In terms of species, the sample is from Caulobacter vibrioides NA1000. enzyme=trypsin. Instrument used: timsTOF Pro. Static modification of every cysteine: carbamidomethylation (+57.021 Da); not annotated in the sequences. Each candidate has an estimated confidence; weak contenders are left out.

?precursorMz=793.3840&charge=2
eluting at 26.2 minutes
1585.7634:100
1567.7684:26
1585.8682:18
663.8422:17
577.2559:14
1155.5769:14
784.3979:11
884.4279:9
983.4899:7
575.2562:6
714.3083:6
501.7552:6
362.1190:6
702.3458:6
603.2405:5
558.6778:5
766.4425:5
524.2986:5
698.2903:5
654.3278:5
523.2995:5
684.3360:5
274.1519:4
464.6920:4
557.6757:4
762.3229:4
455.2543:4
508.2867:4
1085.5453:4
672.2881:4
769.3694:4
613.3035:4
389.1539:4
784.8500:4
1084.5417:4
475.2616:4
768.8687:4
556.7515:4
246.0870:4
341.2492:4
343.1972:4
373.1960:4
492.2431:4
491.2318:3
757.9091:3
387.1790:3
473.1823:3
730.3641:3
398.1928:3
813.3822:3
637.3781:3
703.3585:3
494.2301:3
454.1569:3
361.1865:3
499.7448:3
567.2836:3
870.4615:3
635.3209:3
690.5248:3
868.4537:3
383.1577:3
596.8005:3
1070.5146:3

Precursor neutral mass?
Result 1584.753 Da; calc: (m/z − 1.00728) × 2.

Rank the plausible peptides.
EMGIATVAVHSEADR
Est. probability: 99%

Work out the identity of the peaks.
1585.7634: precursor
577.2559: y5
1155.5769: y11
884.4279: y8
983.4899: y9
714.3083: y6
702.3458: b7
654.3278: y13-H2O++
684.3360: b7-H2O
1085.5453: y10 isotope
613.3035: b12++
1084.5417: y10
492.2431: y9++
398.1928: y7-H2O++
813.3822: y7
361.1865: y3